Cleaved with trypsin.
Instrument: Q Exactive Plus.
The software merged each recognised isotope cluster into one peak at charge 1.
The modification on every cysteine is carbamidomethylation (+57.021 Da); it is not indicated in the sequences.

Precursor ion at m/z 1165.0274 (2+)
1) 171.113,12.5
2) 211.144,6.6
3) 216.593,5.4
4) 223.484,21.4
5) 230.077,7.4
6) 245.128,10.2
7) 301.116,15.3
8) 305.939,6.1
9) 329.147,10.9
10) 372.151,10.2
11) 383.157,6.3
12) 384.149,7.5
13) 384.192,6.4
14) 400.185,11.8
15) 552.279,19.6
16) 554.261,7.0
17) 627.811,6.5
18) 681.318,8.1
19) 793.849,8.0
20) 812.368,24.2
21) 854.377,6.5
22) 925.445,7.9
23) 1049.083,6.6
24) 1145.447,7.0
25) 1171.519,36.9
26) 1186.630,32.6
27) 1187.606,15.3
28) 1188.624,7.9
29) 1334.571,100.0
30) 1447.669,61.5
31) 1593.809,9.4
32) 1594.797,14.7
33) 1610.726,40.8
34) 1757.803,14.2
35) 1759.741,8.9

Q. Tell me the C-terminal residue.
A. K (lysine).

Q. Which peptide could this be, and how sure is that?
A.
1. AVNDATFYIYMDIMENYQK, very strong

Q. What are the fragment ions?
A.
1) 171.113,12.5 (b2)
2) 211.144,6.6 (unassigned)
3) 216.593,5.4 (unassigned)
4) 223.484,21.4 (unassigned)
5) 230.077,7.4 (int. ND)
6) 245.128,10.2 (unassigned)
7) 301.116,15.3 (int. NDA)
8) 305.939,6.1 (unassigned)
9) 329.147,10.9 (int. VND)
10) 372.151,10.2 (unassigned)
11) 383.157,6.3 (b4-17)
12) 384.149,7.5 (unassigned)
13) 384.192,6.4 (unassigned)
14) 400.185,11.8 (b4)
15) 552.279,19.6 (y4)
16) 554.261,7.0 (b6-18)
17) 627.811,6.5 (unassigned)
18) 681.318,8.1 (y5)
19) 793.849,8.0 (unassigned)
20) 812.368,24.2 (y6)
21) 854.377,6.5 (unassigned)
22) 925.445,7.9 (y7)
23) 1049.083,6.6 (unassigned)
24) 1145.447,7.0 (unassigned)
25) 1171.519,36.9 (y9)
26) 1186.630,32.6 (unassigned)
27) 1187.606,15.3 (unassigned)
28) 1188.624,7.9 (unassigned)
29) 1334.571,100.0 (y10)
30) 1447.669,61.5 (y11)
31) 1593.809,9.4 (unassigned)
32) 1594.797,14.7 (unassigned)
33) 1610.726,40.8 (y12)
34) 1757.803,14.2 (y13)
35) 1759.741,8.9 (b15-18)

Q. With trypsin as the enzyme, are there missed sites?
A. Missed cleavages: none.

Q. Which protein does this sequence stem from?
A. Uncharacterized protein (NVIE_004270, A0A060HN22), residues 104 to 122.